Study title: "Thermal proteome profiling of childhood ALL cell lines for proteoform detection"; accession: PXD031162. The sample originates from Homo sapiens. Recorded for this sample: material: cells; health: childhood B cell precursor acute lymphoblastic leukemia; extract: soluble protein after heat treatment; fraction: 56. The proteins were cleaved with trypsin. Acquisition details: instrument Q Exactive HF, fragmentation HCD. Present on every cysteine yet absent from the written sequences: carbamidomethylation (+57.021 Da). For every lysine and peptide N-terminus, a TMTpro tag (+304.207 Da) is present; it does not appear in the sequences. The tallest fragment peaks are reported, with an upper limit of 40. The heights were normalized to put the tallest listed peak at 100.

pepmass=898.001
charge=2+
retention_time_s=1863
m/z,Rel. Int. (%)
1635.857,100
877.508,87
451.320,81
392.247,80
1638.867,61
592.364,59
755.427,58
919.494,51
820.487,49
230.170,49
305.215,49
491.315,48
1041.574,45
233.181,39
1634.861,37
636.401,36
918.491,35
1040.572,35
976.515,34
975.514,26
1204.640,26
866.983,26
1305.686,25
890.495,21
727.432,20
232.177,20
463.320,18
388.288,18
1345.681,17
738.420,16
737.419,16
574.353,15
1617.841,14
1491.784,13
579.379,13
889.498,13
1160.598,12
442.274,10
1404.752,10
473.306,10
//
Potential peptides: {"SVTYYGPSGQK": 0.99}
Chemical formula: C69[13C]14H129N15[15N]4O24
Matched intensity: 58%
Bonds covered: 9 of 10
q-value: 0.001
Specificity: one end was not made by the enzyme
Stretches of unproven order: P7-S8
Matched peaks: 877.51 y6, 451.32 y1, 392.25 b1, 592.36 b3, 755.43 b4, 820.49 y5, 305.22 cleaved tag, 491.32 b2, 1041.57 y7 isotope, 636.40 y3, 918.49 b5, 1040.57 y7, 975.51 b6, 890.50 a5, 727.43 a4, 463.32 a2, 737.42 b4-H2O, 574.35 b3-H2O, 579.38 y2, 473.31 b2-H2O